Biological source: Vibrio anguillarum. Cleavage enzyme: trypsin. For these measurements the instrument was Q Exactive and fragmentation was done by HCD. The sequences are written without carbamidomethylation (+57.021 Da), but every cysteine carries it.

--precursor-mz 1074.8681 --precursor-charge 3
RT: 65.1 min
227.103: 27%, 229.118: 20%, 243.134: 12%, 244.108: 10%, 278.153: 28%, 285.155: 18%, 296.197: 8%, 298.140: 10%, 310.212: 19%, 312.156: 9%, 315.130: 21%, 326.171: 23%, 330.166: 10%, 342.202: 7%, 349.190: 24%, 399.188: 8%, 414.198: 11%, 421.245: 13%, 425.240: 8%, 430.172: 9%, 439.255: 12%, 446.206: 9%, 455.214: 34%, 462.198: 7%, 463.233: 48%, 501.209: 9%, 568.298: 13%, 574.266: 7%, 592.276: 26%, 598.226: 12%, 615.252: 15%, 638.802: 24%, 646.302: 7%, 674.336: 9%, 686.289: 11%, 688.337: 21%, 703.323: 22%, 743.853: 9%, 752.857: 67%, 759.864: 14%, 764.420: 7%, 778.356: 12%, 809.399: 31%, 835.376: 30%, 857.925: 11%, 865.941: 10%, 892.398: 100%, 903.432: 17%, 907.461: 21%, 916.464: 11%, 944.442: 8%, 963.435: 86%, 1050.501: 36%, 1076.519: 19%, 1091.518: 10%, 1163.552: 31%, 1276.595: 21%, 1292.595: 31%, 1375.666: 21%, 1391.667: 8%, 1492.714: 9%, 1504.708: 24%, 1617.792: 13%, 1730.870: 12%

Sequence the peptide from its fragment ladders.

Precursor m/z 1074.8681, charge 3+, neutral mass 3221.582 Da.

From the C-terminus, the y series, with water plus one proton (19.018) as its origin:
y2 278.153: +259.135 = a gap that could be K + M
y3 349.190: +71.037 = A
y4 463.233: +114.043 = N
y5 592.276: +129.043 = E
y6 778.356: +186.080 = W
y7 835.376: +57.020 = G
y8 892.398: +57.022 = G
y9 963.435: +71.037 = A
y10 1076.519: +113.084 = L/I
y11 1163.552: +87.033 = S
y12 1292.595: +129.043 = E
y13 1391.667: +99.072 = V
y14 1492.714: +101.047 = T
The whole peptide (MH+) lies 1729.88 above the last y ion, matching an unresolved gap

b ions: N-terminus first, starting mass one proton (1.007):
b ion 285.155: +284.148 = a gap that could be Q + R
b ion 414.198: +129.043 = E
b ion 903.432: +489.234 = an unresolved gap
b ion 1050.501: +147.069 = F
b ion 1276.595: +226.094 = a gap that could be E + P
b ion 1375.666: +99.071 = V
b ion 1504.708: +129.042 = E
b ion 1617.792: +113.084 = L/I
b ion 1730.870: +113.078 = L/I

Combined: [284.148]E[489.234]F[226.094]VELLTVESLAGGWENA[259.135]. These steps give only the mass of each gap. Each L may be isoleucine.

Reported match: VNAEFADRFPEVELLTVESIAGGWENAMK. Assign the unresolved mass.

284.148 = VNA (calculated 284.148)
489.234 = FADR (calculated 489.234)
226.094 = PE (calculated 226.095)
259.135 = MK (calculated 259.135)
Calculated mass 3221.570 Da; observed 3221.582 Da.

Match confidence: very high
Annotated peaks:
- internal-PE, 227.103
- internal-EV, 229.118
- internal-EL, 243.134
- internal-GW, 244.108
- y2, 278.153
- b3, 285.155
- internal-TVE-H2O, 312.156
- internal-NAE, 315.130
- internal-PEV, 326.171
- internal-TVE, 330.166
- internal-VEL, 342.202
- y3, 349.190
- b4, 414.198
- internal-WEN, 430.172
- y4-NH3, 446.206
- internal-PEVE, 455.214
- internal-NAEF, 462.198
- y4, 463.233
- internal-WENA, 501.209
- internal-PEVEL, 568.298
- y5-H2O, 574.266
- y5, 592.276
- b11++, 638.802
- b12++, 688.337
- b13-H2O++, 743.853
- b13++, 752.857
- y6, 778.356
- b14++, 809.399
- y7, 835.376
- b15++, 865.941
- y8, 892.398
- b8, 903.432
- b16-H2O++, 907.461
- b16++, 916.464
- y9, 963.435
- b9, 1050.501
- y10, 1076.519
- y11, 1163.552
- b11, 1276.595
- y12, 1292.595
- b12, 1375.666
- y13, 1391.667
- y14, 1492.714
- b13, 1504.708
- b14, 1617.792
- b15, 1730.870